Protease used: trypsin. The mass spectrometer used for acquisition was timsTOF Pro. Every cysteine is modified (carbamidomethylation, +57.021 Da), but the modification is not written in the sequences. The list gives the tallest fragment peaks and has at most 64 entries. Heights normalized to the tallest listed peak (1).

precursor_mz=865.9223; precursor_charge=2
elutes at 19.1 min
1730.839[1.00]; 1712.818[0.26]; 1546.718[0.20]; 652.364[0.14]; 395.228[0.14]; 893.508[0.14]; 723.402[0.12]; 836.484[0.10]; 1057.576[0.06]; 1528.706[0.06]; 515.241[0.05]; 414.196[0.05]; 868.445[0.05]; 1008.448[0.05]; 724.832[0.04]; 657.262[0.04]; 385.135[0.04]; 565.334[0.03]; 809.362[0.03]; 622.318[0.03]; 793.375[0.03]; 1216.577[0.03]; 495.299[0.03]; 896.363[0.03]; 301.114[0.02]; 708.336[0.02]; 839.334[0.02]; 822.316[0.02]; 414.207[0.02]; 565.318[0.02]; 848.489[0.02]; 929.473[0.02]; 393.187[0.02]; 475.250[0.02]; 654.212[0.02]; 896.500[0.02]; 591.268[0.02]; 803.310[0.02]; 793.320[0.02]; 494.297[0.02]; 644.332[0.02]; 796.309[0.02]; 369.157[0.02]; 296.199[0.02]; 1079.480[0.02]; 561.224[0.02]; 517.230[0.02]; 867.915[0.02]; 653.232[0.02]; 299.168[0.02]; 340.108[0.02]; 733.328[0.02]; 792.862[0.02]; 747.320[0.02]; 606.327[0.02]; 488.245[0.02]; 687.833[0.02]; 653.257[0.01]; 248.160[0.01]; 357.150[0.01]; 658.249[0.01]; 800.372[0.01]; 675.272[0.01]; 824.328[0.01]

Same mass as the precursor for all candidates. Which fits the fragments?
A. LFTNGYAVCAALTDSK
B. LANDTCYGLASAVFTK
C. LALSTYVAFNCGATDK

B; LANDTCYGLASAVFTK.

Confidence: high
Explained peaks:
248.160 → y2 +TK
395.228 → y3 +F
494.297 → y4 +V
565.334 → y5 +A
652.364 → y6 +S
723.402 → y7 +A
836.484 → y8 +L
893.508 → y9 +G
1546.718 → y14
299.168 → b3 +LAN
414.196 → b4 +D
515.241 → b5 +T
675.272 → b6 +C
1008.448 → b9 +YGL
1079.480 → b10 +A
708.336 → y13-NH3(2+)
1528.706 → y14-H2O
800.372 → y15-H2O(2+)
657.262 → b6-H2O
658.249 → b6-NH3
1730.839 → precursor
301.114 → int(AND)